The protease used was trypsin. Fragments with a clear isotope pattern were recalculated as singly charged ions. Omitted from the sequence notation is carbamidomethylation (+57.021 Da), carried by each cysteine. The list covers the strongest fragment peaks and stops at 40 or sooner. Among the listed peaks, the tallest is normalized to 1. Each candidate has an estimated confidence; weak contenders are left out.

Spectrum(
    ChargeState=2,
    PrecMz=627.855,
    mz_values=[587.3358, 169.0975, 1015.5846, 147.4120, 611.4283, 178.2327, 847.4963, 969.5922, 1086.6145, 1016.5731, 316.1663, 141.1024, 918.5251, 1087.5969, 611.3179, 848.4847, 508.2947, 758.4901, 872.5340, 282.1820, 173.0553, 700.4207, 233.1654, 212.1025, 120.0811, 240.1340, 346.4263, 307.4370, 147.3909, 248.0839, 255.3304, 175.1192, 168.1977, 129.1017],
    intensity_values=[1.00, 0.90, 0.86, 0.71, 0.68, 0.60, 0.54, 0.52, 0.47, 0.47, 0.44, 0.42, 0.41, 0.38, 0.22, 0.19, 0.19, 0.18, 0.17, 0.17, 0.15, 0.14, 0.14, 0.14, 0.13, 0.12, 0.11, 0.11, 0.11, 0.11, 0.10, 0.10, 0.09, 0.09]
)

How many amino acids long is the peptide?
12 residues.

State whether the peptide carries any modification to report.
No, there is none to report.

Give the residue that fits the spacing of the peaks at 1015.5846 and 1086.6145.
Gap of 71.0299 observed, consistent with residue mass 71.0371 for alanine (A).

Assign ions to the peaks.
m/z 175.1192: y1
m/z 587.3358: y5
m/z 700.4207: y6
m/z 847.4963: y7
m/z 918.5251: y8
m/z 1015.5846: y9
m/z 508.2947: y9^2
m/z 1086.6145: y10
m/z 169.0975: b2
m/z 240.1340: b3
m/z 141.1024: a2
m/z 282.1820: int. LPA
m/z 316.1663: int. PAF
m/z 120.0811: imm F

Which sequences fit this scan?
  APAPAFLPALMR	99%